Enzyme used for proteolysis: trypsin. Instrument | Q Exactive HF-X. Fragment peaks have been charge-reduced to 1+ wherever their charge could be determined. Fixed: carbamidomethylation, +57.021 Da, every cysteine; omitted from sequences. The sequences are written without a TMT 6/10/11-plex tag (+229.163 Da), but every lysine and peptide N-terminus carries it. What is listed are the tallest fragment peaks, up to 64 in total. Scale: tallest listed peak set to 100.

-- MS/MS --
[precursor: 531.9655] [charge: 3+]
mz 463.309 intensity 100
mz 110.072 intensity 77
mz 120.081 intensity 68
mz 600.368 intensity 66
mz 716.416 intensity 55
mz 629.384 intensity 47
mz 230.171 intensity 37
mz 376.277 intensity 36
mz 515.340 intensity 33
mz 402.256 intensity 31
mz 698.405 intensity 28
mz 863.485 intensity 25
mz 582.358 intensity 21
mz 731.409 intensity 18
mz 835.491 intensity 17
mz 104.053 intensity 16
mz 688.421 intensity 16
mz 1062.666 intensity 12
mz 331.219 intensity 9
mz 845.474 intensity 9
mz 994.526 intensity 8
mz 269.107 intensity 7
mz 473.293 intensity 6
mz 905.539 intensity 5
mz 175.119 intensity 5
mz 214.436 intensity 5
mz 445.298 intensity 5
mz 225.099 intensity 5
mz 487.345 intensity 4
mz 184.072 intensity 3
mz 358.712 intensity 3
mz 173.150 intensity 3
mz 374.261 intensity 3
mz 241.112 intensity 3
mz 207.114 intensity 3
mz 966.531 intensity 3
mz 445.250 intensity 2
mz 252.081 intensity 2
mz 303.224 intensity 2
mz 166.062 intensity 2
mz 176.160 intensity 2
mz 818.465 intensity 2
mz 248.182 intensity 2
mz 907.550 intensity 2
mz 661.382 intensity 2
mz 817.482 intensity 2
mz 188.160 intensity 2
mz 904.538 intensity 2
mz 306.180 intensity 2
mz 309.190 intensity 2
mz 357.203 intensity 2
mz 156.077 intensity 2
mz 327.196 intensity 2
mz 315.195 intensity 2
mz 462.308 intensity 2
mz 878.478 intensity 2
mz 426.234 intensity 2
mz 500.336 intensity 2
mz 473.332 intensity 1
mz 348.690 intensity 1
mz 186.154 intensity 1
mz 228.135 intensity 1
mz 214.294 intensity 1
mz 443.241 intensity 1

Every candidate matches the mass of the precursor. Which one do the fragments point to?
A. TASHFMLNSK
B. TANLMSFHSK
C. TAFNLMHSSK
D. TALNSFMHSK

D
The counts of b and y ions that match are 4 for A, 7 for B, 4 for C and 12 for D.

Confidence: 99%
Annotated peaks: 376.277 = y1 | 463.309 = y2 | 600.368 = y3 | 731.409 = y4 | 878.478 = y5 | 331.219 = b1 | 402.256 = b2 | 515.340 = b3 | 629.384 = b4 | 716.416 = b5 | 863.485 = b6 | 994.526 = b7 | 445.298 = y2-18 | 582.358 = y3-18 | 357.203 = y4-18^2+ | 698.405 = b5-18 | 845.474 = b6-18 | 303.224 = a1 | 374.261 = a2 | 487.345 = a3 | 688.421 = a5 | 835.491 = a6 | 966.531 = a7 | 225.099 = int. HS | 228.135 = int. LN | 241.112 = int. MH-28 | 269.107 = int. MH | 104.053 = imm. M | 110.072 = imm. H | 120.081 = imm. F | 230.171 = tag ion